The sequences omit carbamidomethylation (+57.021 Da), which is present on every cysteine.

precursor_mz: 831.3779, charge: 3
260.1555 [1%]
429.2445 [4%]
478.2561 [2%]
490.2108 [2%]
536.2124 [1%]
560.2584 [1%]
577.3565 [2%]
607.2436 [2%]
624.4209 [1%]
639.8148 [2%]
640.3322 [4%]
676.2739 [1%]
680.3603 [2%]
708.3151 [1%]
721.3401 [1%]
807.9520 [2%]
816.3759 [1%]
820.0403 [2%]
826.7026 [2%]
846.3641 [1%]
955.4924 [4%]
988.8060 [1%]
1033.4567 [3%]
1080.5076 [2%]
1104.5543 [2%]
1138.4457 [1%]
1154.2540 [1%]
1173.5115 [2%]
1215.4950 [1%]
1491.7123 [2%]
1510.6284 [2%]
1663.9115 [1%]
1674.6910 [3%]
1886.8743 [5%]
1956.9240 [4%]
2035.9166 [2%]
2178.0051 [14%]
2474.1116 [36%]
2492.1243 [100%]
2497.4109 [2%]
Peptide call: EWGYASHNGPDHWHELFPNAK, high, 90%
Mods: none
Elemental formula: C115H150N32O32
Calculated monoisotopic mass: 2491.1094 Da
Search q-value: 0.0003
Protein match: Carbonic anhydrase 3 (CA3, P07451)
Residues: 4-24
Organism: Homo sapiens
Order taken from the database: E1-Y4, S6-D11, E15-F17, P18-A20
What each peak is:
429.2445 y(4)
478.2561 y(8)^2+
536.2124 b(4)
607.2436 b(5)
639.8148 y(10)^2+
676.2739 b(12)^2+
955.4924 y(8)
1080.5076 y(19)-NH3^2+
1173.5115 b(20)^2+
1674.6910 b(14)
1956.9240 y(17)
2492.1243 prec

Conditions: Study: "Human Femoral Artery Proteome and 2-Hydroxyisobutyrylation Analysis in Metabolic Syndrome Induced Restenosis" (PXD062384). Derived from Homo sapiens. The digestion used trypsin. Run on timsTOF Pro. These are deconvoluted peaks, so an ion of higher charge, the precursor included, can appear at its 1+ m/z.